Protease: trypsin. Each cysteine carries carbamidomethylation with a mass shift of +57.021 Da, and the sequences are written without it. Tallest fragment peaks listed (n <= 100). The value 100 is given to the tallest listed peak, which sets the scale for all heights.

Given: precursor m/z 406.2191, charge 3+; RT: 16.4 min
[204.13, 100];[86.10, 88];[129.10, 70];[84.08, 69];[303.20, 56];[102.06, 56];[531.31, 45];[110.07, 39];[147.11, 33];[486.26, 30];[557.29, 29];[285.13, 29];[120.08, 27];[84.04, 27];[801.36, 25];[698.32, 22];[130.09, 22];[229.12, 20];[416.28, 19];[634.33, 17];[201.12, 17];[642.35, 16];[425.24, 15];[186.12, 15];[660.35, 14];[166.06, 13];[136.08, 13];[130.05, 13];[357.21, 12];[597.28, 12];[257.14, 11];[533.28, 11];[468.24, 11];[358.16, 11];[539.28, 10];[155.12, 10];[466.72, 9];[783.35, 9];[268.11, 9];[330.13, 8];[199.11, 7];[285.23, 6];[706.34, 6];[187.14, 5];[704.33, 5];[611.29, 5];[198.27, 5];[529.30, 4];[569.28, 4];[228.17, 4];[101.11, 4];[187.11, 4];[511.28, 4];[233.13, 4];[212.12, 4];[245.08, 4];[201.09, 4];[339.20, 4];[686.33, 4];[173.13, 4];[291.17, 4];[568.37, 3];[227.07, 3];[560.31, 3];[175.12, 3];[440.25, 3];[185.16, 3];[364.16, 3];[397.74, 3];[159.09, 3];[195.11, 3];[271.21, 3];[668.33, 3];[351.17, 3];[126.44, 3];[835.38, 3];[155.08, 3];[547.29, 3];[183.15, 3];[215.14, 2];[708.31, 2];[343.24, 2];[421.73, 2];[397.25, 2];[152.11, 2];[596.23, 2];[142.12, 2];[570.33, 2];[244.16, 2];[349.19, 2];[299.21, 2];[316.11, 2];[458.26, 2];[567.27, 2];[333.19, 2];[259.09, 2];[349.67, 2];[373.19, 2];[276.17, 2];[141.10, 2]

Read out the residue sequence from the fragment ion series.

The precursor, m/z 406.2191 with charge state 3+, has neutral mass 1215.635 Da.

For the y series, read from the C-terminus and start from water plus a proton (19.018):
y1 147.11: +128.09 = K
y2 204.13: +57.02 = G
y3 303.20: +99.07 = V
y4 416.28: +113.08 = L/I
y5 531.31: +115.03 = D
y6 660.35: +129.04 = E
MH+ exceeds the last y ion by 556.29, corresponding to a gap of unknown composition

The b ions, taken from the N-terminus, build up from a proton (1.007):
b2 228.17: +227.16 = a gap that could be K + V
b3 357.21: +129.04 = E
b4 486.26: +129.05 = E
b5 557.29: +71.03 = A
b6 686.33: +129.04 = E
b7 801.36: +115.03 = D

Sequence with mass gaps: (227.16 Da)EEAEDLVGK. L = Leu or Ile.

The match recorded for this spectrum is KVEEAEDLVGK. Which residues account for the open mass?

227.16: KV, 227.163 by calculation
Whole peptide: calculated 1215.635 Da, measured 1215.635.

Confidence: 99%
Labelled peaks:
84.04	E-H2O immonium
84.08	K-NH3 immonium
86.10	L/I immonium
101.11	a1
102.06	E immonium
129.10	y1-H2O
130.09	y1-NH3
147.11	y1
152.11	y3^2+
186.12	y2-H2O
187.11	y2-NH3
201.09	internal EA
201.12	internal VE-CO
204.13	y2
227.07	internal ED-H2O
228.17	b2
229.12	internal VE
245.08	internal ED
259.09	internal EE
303.20	y3
316.11	internal AED
330.13	internal EEA
339.20	b3-H2O
357.21	b3
358.16	internal VEE
416.28	y4
458.26	a4
468.24	b4-H2O
486.26	b4
529.30	a5
531.31	y5
539.28	b5-H2O
557.29	b5
642.35	y6-H2O
660.35	y6
668.33	b6-H2O
686.33	b6
783.35	b7-H2O
801.36	b7